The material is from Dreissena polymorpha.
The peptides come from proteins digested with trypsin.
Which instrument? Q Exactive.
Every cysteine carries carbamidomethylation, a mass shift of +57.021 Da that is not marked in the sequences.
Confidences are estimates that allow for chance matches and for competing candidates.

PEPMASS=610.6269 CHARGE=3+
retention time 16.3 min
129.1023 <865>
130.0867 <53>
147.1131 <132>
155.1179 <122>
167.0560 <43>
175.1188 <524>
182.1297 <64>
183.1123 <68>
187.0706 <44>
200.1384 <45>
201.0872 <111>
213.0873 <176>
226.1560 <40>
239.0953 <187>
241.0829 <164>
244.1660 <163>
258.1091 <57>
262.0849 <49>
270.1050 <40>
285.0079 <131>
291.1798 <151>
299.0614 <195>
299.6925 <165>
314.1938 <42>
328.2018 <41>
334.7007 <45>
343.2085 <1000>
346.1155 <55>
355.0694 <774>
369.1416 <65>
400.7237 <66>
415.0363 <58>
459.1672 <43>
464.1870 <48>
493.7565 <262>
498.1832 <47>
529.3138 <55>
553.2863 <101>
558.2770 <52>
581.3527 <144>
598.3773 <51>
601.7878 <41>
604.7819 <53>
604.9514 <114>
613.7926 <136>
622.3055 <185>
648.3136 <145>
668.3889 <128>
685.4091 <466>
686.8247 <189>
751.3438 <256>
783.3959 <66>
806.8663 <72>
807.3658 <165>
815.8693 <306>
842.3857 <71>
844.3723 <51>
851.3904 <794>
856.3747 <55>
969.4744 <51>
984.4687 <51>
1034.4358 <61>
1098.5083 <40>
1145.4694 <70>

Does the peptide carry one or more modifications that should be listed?
None.

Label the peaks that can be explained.
175.1188,y1
598.3773,y5
299.6925,y5++
685.4091,y6
343.2085,y6++
400.7237,y7++
493.7565,y9++
558.2770,y10++
622.3055,y11++
686.8247,y12++
751.3438,y13++
815.8693,y14++
851.3904,y15++
200.1384,b2
844.3723,b7
1145.4694,b10
314.1938,y2-NH3
581.3527,y5-NH3
291.1798,y5-NH3++
668.3889,y6-NH3
334.7007,y6-NH3++
969.4744,y9-NH3
1098.5083,y10-NH3
613.7926,y11-NH3++
806.8663,y14-H2O++
807.3658,y14-NH3++
842.3857,y15-H2O++
182.1297,b2-H2O
183.1123,b2-NH3
604.9514,prec-NH3+++
187.0706,internal EG
201.0872,internal AE
258.1091,internal EQ

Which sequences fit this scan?
KAEEEQEGEDSPGLRR
Confidence: 0.99